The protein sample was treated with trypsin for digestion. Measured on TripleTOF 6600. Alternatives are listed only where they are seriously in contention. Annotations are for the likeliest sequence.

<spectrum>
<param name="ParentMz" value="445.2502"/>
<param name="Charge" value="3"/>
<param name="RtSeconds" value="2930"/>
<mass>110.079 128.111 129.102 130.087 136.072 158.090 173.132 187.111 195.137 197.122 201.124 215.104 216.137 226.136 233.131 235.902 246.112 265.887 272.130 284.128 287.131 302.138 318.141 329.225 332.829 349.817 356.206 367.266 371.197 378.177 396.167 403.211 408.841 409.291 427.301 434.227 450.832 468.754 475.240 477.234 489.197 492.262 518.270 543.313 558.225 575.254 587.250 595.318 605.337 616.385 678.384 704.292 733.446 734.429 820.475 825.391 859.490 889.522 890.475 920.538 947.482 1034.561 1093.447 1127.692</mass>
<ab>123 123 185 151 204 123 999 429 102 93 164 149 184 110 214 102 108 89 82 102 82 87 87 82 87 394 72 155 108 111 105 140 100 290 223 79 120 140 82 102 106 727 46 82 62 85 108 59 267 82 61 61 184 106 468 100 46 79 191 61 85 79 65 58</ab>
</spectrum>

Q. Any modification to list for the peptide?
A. Nope.

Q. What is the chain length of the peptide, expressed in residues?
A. Peptide length = 12 residues.

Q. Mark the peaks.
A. 492.262 y4; 605.337 y5; 733.446 y6; 820.475 y7; 1034.561 y9; 201.124 b2; 158.090 y1-17; 378.177 y3-17; 356.206 b7-18^2; 173.132 a2; 284.128 int DVS-18; 302.138 int DVS

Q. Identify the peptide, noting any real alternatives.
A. TVVDVSKLPYGR
Est. probability: 0.90

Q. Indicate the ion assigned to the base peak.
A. m/z 173.132, ion a2, the first 2 residues (TV), charge 1+, minus CO.

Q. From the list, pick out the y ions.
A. y4, y5, y6, y7 and y9.